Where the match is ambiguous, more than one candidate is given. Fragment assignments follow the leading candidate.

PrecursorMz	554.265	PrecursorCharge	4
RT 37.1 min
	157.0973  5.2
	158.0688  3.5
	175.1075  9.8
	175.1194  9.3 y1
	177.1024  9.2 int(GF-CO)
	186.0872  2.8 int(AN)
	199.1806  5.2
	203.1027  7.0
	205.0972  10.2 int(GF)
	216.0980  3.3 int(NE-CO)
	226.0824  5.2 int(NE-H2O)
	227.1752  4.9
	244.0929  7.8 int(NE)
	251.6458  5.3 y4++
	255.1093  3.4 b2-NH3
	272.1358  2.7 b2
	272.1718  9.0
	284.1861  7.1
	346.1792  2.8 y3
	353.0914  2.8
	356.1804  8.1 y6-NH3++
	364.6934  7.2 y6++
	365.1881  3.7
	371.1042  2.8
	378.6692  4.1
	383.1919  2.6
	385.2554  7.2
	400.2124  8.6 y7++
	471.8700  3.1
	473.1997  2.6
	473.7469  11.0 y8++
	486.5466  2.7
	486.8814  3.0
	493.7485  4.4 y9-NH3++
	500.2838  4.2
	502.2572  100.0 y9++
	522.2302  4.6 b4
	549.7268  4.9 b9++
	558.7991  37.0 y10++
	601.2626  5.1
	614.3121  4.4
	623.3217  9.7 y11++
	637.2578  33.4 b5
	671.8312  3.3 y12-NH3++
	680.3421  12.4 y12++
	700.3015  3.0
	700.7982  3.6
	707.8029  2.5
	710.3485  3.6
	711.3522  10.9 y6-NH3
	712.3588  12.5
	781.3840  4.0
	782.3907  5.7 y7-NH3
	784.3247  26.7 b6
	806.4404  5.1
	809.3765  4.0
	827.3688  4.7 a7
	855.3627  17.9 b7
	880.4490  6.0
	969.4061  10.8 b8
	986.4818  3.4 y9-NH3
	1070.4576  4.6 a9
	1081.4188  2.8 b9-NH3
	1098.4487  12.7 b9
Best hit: DRYSDFANEIGFAPERGNR (prob. 99%)
Modified residues: none | Formula: C95H140N30O32 | Bonds covered: 14 of 18 | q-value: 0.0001 | Protein's organism: Myxococcus xanthus | Residues the ladder does not order: D1-R2, Y3-S4, P14-E15, G17-N18

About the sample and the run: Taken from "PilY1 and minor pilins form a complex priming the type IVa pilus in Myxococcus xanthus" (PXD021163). Species: Myxococcus xanthus DK 1622. The sample: strain: DK1622 derivative. The peptides result from digestion with trypsin. Data were collected on Q Exactive.